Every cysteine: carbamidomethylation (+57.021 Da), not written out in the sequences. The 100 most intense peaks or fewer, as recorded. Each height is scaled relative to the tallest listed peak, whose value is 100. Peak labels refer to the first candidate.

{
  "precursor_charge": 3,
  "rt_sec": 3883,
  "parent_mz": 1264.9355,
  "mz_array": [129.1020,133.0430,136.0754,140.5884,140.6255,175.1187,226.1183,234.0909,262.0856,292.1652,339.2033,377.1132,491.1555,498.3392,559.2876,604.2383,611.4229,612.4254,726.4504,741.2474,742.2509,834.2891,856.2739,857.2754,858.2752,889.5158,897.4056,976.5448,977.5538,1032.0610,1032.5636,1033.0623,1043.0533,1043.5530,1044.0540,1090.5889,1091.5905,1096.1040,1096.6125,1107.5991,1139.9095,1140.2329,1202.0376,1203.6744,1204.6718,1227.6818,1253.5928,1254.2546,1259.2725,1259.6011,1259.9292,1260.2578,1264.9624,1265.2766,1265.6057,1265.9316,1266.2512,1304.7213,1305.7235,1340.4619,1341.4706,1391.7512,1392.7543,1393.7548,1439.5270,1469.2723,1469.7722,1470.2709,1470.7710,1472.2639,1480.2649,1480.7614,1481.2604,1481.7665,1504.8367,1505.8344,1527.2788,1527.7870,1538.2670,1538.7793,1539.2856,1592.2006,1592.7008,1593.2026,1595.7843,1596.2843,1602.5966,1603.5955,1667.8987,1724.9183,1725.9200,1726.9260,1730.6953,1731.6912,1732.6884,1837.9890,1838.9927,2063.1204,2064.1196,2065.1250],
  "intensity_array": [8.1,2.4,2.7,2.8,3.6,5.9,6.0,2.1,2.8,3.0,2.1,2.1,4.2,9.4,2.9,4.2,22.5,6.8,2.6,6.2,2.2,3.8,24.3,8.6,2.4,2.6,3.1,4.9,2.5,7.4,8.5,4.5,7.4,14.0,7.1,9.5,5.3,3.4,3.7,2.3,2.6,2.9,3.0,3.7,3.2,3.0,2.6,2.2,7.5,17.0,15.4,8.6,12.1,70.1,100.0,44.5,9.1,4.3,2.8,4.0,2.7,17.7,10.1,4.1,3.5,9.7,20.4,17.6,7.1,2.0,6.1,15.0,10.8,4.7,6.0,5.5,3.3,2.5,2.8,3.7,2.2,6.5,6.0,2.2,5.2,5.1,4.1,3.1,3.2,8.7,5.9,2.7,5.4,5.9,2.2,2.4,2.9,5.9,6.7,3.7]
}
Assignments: 175.12 -> y_1, 498.34 -> y_4, 611.42 -> y_5, 726.45 -> y_6, 889.52 -> y_7, 976.54 -> y_8, 1090.59 -> y_9, 1203.67 -> y_10, 1304.72 -> y_11, 1391.75 -> y_12, 1504.84 -> y_13, 1667.90 -> y_14, 1724.92 -> y_15, 1837.99 -> y_16, 2063.12 -> y_18, 1032.06 -> y_18²⁺, 1096.10 -> y_19²⁺, 1480.26 -> y_26²⁺, 262.09 -> b_2, 377.11 -> b_3, 491.16 -> b_4, 604.24 -> b_5, 834.29 -> b_7, 1340.46 -> b_12, 1439.53 -> b_13, 1602.60 -> b_14, 1730.70 -> b_15, 133.04 -> a_1, 234.09 -> a_2, 1259.27 -> p-NH3³⁺, 226.12 -> int. PQ, 292.17 -> int. YK, 339.20 -> int. PQL, 559.29 -> int. PQLGY, 136.08 -> imm(Y), 612.43 -> y_5 isotope, 977.55 -> y_8 isotope, 1032.56 -> y_18²⁺ isotope, 1033.06 -> y_18²⁺ 2nd isotope, 1091.59 -> y_9 isotope, 1096.61 -> y_19²⁺ isotope, 1204.67 -> y_10 isotope, 1259.60 -> p-NH3³⁺ isotope, 1259.93 -> p-NH3³⁺ 2nd isotope, 1260.26 -> p-NH3³⁺ 3rd isotope, 1305.72 -> y_11 isotope, 1341.47 -> b_12 isotope, 1392.75 -> y_12 isotope, 1393.75 -> y_12 2nd isotope, 1480.76 -> y_26²⁺ isotope, 1481.26 -> y_26²⁺ 2nd isotope, 1481.77 -> y_26²⁺ 3rd isotope, 1505.83 -> y_13 isotope, 1603.60 -> b_14 isotope, 1725.92 -> y_15 isotope, 1726.93 -> y_15 2nd isotope, 1731.69 -> b_15 isotope, 1732.69 -> b_15 2nd isotope, 1838.99 -> y_16 isotope, 2064.12 -> y_18 isotope, 2065.13 -> y_18 2nd isotope
Putative IDs: {"CTDNLDDPSNADVYKPQLGYISTLNSYDLPILR plus a sodium ion in place of a proton (+21.982 Da), site not determined": "90%"}
Precursor neutral mass: 3791.785 Da

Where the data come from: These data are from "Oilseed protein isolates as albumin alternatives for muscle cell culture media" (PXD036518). Sample details: organism: Brassica napus; material: rapeseed protein isolate; extract: alkaline extraction, acid precipitation, soluble at pH 7.2, ultrafiltration 3 kDa. The protease used was trypsin. Mass spectrometer Orbitrap Exploris 480, fragmentation HCD.